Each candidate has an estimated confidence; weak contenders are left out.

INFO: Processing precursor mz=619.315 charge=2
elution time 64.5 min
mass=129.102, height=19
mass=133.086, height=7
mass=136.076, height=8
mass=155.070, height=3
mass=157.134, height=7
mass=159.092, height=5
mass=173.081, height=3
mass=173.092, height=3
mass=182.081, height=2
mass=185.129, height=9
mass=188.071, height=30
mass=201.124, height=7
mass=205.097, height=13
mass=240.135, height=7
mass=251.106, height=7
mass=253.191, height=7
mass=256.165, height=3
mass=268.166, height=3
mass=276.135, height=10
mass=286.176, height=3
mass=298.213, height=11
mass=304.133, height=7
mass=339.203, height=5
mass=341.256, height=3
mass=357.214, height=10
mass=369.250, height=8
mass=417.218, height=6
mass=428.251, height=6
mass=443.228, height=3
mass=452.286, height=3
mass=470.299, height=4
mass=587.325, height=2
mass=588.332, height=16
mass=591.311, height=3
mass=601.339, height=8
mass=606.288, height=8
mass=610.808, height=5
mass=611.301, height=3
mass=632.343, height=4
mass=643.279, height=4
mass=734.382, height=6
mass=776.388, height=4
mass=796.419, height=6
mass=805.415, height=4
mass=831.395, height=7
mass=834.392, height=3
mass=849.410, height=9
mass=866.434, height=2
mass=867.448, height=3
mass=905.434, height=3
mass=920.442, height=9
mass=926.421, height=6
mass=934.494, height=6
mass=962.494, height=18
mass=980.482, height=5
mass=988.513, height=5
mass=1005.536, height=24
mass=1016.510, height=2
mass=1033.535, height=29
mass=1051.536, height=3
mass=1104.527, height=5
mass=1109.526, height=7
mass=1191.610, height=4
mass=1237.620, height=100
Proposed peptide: KENAYKDLAW
Conf.: secure, 99%
Monoisotopic mass: 1236.6139 Da
Matched intensity: 53%
Organism: Homo sapiens
Order taken from the database: none
Peak annotations:
mass=129.102, height=19 ?
mass=133.086, height=7 ?
mass=136.076, height=8 Imm-Y
mass=155.070, height=3 ?
mass=157.134, height=7 ?
mass=159.092, height=5 Imm-W
mass=173.081, height=3 ?
mass=173.092, height=3 ?
mass=182.081, height=2 ?
mass=185.129, height=9 ?
mass=188.071, height=30 ?
mass=201.124, height=7 ?
mass=205.097, height=13 y1
mass=240.135, height=7 b2-H2O
mass=251.106, height=7 ?
mass=253.191, height=7 ?
mass=256.165, height=3 ?
mass=268.166, height=3 ?
mass=276.135, height=10 y2
mass=286.176, height=3 ?
mass=298.213, height=11 ?
mass=304.133, height=7 ?
mass=339.203, height=5 ?
mass=341.256, height=3 ?
mass=357.214, height=10 internal KDL
mass=369.250, height=8 ?
mass=417.218, height=6 ?
mass=428.251, height=6 internal KDLA
mass=443.228, height=3 b4
mass=452.286, height=3 ?
mass=470.299, height=4 ?
mass=587.325, height=2 ?
mass=588.332, height=16 ?
mass=591.311, height=3 ?
mass=601.339, height=8 ?
mass=606.288, height=8 b5
mass=610.808, height=5 ?
mass=611.301, height=3 ?
mass=632.343, height=4 y5
mass=643.279, height=4 ?
mass=734.382, height=6 b6
mass=776.388, height=4 ?
mass=796.419, height=6 ?
mass=805.415, height=4 ?
mass=831.395, height=7 b7-H2O
mass=834.392, height=3 ?
mass=849.410, height=9 b7
mass=866.434, height=2 y7
mass=867.448, height=3 ?
mass=905.434, height=3 ?
mass=920.442, height=9 ?
mass=926.421, height=6 ?
mass=934.494, height=6 a8
mass=962.494, height=18 b8
mass=980.482, height=5 y8
mass=988.513, height=5 ?
mass=1005.536, height=24 a9
mass=1016.510, height=2 b9-NH3
mass=1033.535, height=29 b9
mass=1051.536, height=3 ?
mass=1104.527, height=5 ?
mass=1109.526, height=7 y9
mass=1191.610, height=4 ?
mass=1237.620, height=100 precursor

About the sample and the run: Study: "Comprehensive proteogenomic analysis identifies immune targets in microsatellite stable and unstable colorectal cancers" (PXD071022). The sample is from Homo sapiens. Experimental condition: material: primary tumor tissue (sigmoid colon); clinical group: colon adenocarcinoma; extract: HLA class I peptides (W6/32 immunoprecipitation). There was no protease digestion in this experiment. Instrument = Orbitrap Ascend.